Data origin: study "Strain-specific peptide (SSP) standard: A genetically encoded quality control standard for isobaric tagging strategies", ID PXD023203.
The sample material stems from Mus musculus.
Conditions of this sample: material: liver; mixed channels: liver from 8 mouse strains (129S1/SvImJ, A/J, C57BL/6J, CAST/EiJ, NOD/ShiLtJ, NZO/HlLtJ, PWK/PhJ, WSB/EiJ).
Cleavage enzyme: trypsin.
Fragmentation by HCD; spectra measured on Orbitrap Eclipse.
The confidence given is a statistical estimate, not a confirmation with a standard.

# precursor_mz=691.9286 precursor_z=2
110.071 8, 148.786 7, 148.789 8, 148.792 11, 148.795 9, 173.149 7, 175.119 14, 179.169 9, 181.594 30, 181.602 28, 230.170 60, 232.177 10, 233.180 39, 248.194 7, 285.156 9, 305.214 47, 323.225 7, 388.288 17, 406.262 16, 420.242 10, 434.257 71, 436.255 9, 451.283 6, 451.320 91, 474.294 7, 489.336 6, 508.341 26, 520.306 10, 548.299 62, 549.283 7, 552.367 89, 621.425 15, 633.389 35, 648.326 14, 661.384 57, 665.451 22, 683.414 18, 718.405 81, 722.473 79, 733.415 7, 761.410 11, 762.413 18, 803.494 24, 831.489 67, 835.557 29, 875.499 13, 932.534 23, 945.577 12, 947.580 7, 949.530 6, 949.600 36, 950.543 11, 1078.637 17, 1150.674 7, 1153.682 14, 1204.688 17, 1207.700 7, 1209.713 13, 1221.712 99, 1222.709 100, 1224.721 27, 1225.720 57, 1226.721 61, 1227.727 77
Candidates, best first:
* (tmtpro)-ENLGITK(tmtpro) 99%
Modifications: a TMTpro tag on the N-terminus and a TMTpro tag on K7
Chemical formula: C49[13C]14H109N11[15N]4O18
Theoretical neutral mass: 1381.8426 Da
Share of listed intensity explained: 48%
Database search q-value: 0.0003
Protein: Solute carrier organic anion transporter family member 1A1 (Slco1a1, Q9QXZ6)
Organism: Mus musculus
Order not fixed by the main ion series: none
Ions assigned: 285.156 int. NLG; 305.214 whole tag; 406.262 a1; 434.257 b1; 451.320 y1; 520.306 a2; 548.299 b2; 552.367 y2; 633.389 a3; 661.384 b3; 665.451 y3; 683.414 precursor-NH3++; 718.405 b4; 722.473 y4; 803.494 a5; 831.489 b5; 835.557 y5; 932.534 b6; 949.600 y6